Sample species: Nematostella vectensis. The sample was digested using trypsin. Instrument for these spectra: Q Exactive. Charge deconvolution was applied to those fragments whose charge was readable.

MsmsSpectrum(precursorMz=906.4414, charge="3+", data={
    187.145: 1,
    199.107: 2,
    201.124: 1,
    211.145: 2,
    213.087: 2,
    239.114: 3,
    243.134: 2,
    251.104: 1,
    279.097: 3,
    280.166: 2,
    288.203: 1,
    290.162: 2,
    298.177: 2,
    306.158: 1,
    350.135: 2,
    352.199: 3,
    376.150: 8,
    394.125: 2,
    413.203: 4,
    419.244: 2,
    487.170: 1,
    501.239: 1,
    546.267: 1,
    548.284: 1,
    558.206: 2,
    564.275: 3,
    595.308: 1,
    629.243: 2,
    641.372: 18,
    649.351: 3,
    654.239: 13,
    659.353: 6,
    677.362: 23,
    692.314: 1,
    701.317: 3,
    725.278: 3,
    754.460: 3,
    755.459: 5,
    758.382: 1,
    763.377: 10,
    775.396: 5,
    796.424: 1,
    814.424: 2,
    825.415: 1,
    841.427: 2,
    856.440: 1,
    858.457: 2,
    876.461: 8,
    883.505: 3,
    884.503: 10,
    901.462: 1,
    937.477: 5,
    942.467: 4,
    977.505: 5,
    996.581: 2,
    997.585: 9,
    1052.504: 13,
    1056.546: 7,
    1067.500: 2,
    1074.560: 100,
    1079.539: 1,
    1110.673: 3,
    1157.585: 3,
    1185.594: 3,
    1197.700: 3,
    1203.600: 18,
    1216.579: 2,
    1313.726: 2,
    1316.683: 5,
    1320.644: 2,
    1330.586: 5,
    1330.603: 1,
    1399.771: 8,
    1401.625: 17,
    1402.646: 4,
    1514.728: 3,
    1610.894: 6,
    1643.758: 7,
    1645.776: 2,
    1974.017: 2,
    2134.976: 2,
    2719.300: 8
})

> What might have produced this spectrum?
HTLPDLPYDYDALEPTINTEIMR
Confidence: 99%

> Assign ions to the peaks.
199.107 (internal PT) | 211.145 (internal LP) | 213.087 (internal PD) | 239.114 (b2) | 243.134 (internal LE) | 251.104 (internal YD-CO) | 279.097 (internal YD) | 306.158 (y2) | 350.135 (internal YDA) | 352.199 (b3) | 376.150 (internal PYD) | 394.125 (internal DYD) | 419.244 (y3) | 546.267 (b5-H2O) | 548.284 (y4) | 564.275 (b5) | 654.239 (internal PYDYD) | 659.353 (b6-H2O) | 677.362 (b6) | 692.314 (b12-H2O²⁺) | 701.317 (b12²⁺) | 725.278 (internal PYDYDA) | 763.377 (y6) | 858.457 (y7-H2O) | 876.461 (y7) | 937.477 (b8) | 977.505 (y8) | 1052.504 (b9) | 1056.546 (y9-H2O) | 1074.560 (y9) | 1185.594 (y10-H2O) | 1203.600 (y10) | 1316.683 (y11) | 1330.603 (b11) | 1401.625 (b12) | 1514.728 (b13) | 1643.758 (b14)